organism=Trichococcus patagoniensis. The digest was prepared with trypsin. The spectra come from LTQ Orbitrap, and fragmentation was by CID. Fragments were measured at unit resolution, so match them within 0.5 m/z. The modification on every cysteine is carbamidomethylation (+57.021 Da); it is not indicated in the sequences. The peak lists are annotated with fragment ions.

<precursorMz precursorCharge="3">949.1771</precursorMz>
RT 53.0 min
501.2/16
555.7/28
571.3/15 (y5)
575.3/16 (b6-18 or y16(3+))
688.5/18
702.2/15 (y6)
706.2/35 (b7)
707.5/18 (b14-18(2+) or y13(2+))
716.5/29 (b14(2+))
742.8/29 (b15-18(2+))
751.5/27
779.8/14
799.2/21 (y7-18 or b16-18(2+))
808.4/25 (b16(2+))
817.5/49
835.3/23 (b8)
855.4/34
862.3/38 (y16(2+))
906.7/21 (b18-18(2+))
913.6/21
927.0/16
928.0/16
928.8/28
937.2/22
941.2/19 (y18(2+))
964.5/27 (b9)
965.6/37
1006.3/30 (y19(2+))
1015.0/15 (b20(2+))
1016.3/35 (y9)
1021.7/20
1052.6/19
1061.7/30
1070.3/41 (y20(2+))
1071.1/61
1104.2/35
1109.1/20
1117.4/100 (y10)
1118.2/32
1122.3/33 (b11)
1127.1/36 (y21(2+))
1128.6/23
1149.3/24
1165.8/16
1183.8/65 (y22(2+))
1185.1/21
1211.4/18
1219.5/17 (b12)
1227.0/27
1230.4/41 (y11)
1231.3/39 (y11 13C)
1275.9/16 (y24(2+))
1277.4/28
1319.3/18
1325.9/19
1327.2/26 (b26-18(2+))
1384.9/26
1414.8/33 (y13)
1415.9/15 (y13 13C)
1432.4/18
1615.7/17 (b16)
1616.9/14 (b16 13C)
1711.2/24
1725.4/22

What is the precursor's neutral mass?
It is 2844.509 Da, since (m/z − 1.00728) × 3 gives that value.

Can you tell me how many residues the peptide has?
27 residues long.

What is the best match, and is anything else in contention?
1) HGTIALIEEGTPVLAIITQADMASHTR [0.99]